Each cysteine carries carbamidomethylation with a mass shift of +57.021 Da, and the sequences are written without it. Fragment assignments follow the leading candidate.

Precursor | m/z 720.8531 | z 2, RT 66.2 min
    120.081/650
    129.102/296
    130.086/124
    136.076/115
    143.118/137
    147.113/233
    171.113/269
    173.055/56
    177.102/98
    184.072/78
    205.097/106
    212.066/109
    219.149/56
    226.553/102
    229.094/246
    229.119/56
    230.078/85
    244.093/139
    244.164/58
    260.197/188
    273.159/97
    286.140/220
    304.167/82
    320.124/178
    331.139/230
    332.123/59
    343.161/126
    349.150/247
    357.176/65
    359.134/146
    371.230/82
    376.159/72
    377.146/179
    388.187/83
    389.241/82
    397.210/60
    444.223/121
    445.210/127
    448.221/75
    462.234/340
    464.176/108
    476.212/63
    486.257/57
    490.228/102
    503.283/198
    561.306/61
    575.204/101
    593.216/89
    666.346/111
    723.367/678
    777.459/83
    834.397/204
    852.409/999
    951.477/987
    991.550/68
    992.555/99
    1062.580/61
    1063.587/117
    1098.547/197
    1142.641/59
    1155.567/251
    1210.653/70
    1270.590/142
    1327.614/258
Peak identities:
147.113,y1 +K
260.197,y2 +L
389.241,y3 +E
503.283,y4 +N
666.346,y5 +Y
723.367,y6 +G
852.409,y7 +E
951.477,y8 +V
1098.547,y9 +F
1155.567,y10 +G
1270.590,y11 +D
1327.614,y12 +G
171.113,b2 +LG
286.140,b3 +D
343.161,b4 +G
490.228,b5 +F
129.102,y1-H2O
130.086,y1-NH3
371.230,y3-H2O
486.257,y4-NH3
834.397,y7-H2O
143.118,a2
462.234,a5
173.055,internal-GD
177.102,internal-GF-CO
205.097,internal-GF
229.119,internal-VE
230.078,internal-GDG
244.093,internal-NE
304.167,internal-GFV
320.124,internal-DGF
357.176,internal-NEL
377.146,internal-GDGF
464.176,internal-EGYN
120.081,imm(F)
136.076,imm(Y)
Leading candidate: LGDGFVEGYNELK, 99%
Modified residues: none; Bonds covered: 12 of 12; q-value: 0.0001; Protein: Ion-translocating oxidoreductase complex subunit C (rnfC, H9U9Z4); Position in protein: 310-322

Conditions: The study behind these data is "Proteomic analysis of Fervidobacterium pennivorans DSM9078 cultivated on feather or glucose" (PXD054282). This one is from Fervidobacterium pennivorans DSM 9078. Sample conditions: strain: DSM 9078; genome: CP003260. The proteins were cleaved with trypsin. Which instrument? Orbitrap Exploris 480.